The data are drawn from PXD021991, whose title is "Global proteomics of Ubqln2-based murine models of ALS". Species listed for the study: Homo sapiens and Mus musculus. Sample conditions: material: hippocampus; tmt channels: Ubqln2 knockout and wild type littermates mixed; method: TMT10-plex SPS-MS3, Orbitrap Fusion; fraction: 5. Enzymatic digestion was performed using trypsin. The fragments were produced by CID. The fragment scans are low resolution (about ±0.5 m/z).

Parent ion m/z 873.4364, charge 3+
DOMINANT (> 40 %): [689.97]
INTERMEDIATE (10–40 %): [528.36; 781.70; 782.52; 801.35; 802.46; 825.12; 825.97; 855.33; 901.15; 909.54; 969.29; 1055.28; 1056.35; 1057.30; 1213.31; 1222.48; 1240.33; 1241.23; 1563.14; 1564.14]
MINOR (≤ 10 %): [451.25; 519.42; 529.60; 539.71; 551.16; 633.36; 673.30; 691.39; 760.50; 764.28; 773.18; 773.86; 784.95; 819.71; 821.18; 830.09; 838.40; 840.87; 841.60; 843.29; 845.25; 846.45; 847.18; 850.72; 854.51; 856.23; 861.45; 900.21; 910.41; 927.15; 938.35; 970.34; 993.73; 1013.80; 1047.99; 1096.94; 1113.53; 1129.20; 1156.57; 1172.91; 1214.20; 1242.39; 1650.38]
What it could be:
  [TMT6plex]-SSGTAPAPASPSPPEPGPGGEAESVR, 90%
Modifications: a TMT 6/10/11-plex tag on the N-terminus | Formula: C108[13C]4H177N30[15N]O41 | Theoretical neutral mass: 2617.2823 Da | Mass error: +1.9 ppm | Matched intensity: 55% | Taxon: Mus musculus | Observed mass: 2617.287 Da | Stretches of unproven order: S1-A7, P8-A9, P11-S12, P13-E15, P16-G17, P18-S24, V25-R26
Peak assignments: 689.97 y6 or y14 2+, 909.54 y19 2+, 528.36 y11 2+, 781.70 y16 2+, 801.35 b7, 1056.35 b10, 1240.33 b12, 969.29 b9, 825.12 y17 2+, 1213.31 b25-H2O 2+, 1055.28 y11, 802.46 b7 13C, 901.15 y9, 1057.30 b10 13C, 1222.48 b25 2+ or b12-H2O, 970.34 b9 13C, 1172.91 b24 2+, 451.25 y9 2+